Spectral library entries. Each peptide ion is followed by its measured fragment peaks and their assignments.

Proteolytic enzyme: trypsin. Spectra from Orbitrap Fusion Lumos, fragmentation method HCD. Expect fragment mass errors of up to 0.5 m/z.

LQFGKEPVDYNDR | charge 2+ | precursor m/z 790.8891
175.2 11 y1
186.1 7
225.1 7 b2-NH3
234.2 2
242.2 27 b2
243.2 2
297.2 2
314.3 4
315.3 5
333.2 10
361.2 2 a3
389.2 5 b3
404.2 2 y3
428.3 2 b4-H2O
439.9 2 y7++
443.3 2
444.3 6
446.2 3 b4
462.3 13
463.3 2
476.3 2
554.3 2
556.4 2 b5-H2O
557.4 2
567.3 27 y4
568.3 8
573.4 4
574.3 4 b5
590.3 3
597.0 4 y10++
661.5 3
670.6 17 y11++
675.4 2 a6
682.3 8 y5
683.2 3 y5 M+1
685.4 7 b6-H2O
686.5 2
703.4 15 b6
704.3 6 b6 M+1
725.7 13
726.5 5
734.5 4 y12++
772.5 2 a7
773.6 8
781.6 4
782.6 4
860.5 2 y7-H2O
861.5 4 y7-NH3
878.5 100 y7
879.4 40 y7 M+1
880.5 2
989.5 8 y8-H2O
990.5 4
1007.5 35 y8
1008.5 17 y8 M+1
1014.5 2 b9
1135.6 9 y9
1136.6 4 y9 M+1
1165.7 2
1192.6 28 y10
1193.5 17 y10 M+1
1194.7 3
1339.7 37 y11
1340.7 26 y11 M+1
P(correct): 99%

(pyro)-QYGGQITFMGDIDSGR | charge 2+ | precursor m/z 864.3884
175.1 3 y1
186.1 7
197.1 3
215.2 5 y2-NH3
232.2 4 y2
243.1 31
244.2 4
275.2 9 b2
304.1 7 a3
311.2 4
319.2 30 y3
320.2 4
325.2 4
326.2 3
332.2 19 b3
333.1 3
341.2 5
344.2 3
361.1 6 a4
389.2 27 b4
390.2 5 b4 M+1
406.2 31
407.2 7
422.2 3
434.2 14 y4
435.2 4 y4 M+1
489.2 3 a5
499.2 4 b5-H2O
517.3 54 b5
518.3 15 b5 M+1
519.3 3
547.3 27 y5
548.3 8 y5 M+1
585.3 6
602.4 5 a6
630.3 19 b6
631.4 6 b6 M+1
662.3 8 y6
696.4 5
713.4 18 b7-H2O
714.4 10
715.3 4
719.4 49 y7
720.4 18 y7 M+1
721.3 3
731.4 9 b7
732.4 4 b7 M+1
850.4 45 y8
851.4 20 y8 M+1
852.4 5
860.4 4 b8-H2O
997.5 52 y9
998.5 30 y9 M+1
999.5 8
1054.5 5
1080.5 5 y10-H2O
1081.5 4
1098.6 100 y10
1099.5 64 y10 M+1
1100.5 21
1211.6 31 y11
1212.6 21 y11 M+1
1213.6 7
1239.7 4
P(correct): 99%

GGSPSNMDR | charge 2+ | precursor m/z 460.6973
156.1 5
157.1 14 y1-H2O
159.1 4
173.1 9
174.1 5
175.1 22 y1
184.1 3 b3-H2O
185.1 12
202.1 8 b3
218.2 4
233.2 7
240.2 4
254.2 6
255.1 7
276.2 4
290.3 6 y2
303.2 4
309.8 3
315.2 4
351.1 7
351.8 4
360.3 100 y6++
361.2 7
365.4 17
368.3 4
371.5 4
374.4 7
377.4 5
386.0 9
394.9 56 y7-H2O++
403.6 8
404.3 5
416.3 4
421.2 16 y3
422.2 4 y3 M+1
423.2 5
429.3 4
431.6 8
432.3 5
443.4 6
451.5 8
503.4 13
518.2 4 y4-NH3
533.3 4
535.3 30 y4
536.2 10 y4 M+1
604.3 11 y5-H2O
605.2 6
618.4 12
619.4 7
622.3 68 y5
623.3 26 y5 M+1
632.3 13
633.3 5
661.4 10
701.4 5 y6-H2O
702.3 4
719.4 71 y6
720.4 30 y6 M+1
729.4 5
747.5 9
748.5 4
784.5 4
806.5 4 y7
P(correct): 99%

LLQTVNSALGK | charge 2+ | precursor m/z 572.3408
183.1 17
199.2 71 a2
200.2 14
204.2 20 y2
211.2 16
212.2 8
227.2 30 b2
228.2 29
229.2 9
242.2 11
244.2 9
260.2 9
317.3 14 y3
331.3 16
342.2 8
343.2 8
355.3 11 b3
358.2 8
388.3 10 y4
409.3 9
438.3 9 b4-H2O
441.5 17
446.3 23
450.5 66
454.3 8
455.2 9
459.5 10 y9++
475.4 17 y5
498.5 10
506.6 11
507.4 13
555.5 9 b5
559.4 18
563.1 17
564.0 8
566.3 9
589.4 42 y6
590.4 11 y6 M+1
631.3 8
657.4 9
673.5 31
674.4 10
688.5 34 y7
689.4 13 y7 M+1
771.4 9
784.5 8
789.5 83 y8
790.5 33 y8 M+1
802.5 24
803.5 12
882.5 12
899.5 29 y9-H2O
900.5 53 y9-NH3
901.5 20 y9-NH3 M+1
916.5 57
917.5 100 y9
918.5 40 y9 M+1
996.5 10
1013.6 17 y10-NH3
1014.6 10 y10-NH3 M+1
1030.6 42 y10
1031.6 22 y10 M+1
1041.5 13
1042.5 8
P(correct): 99%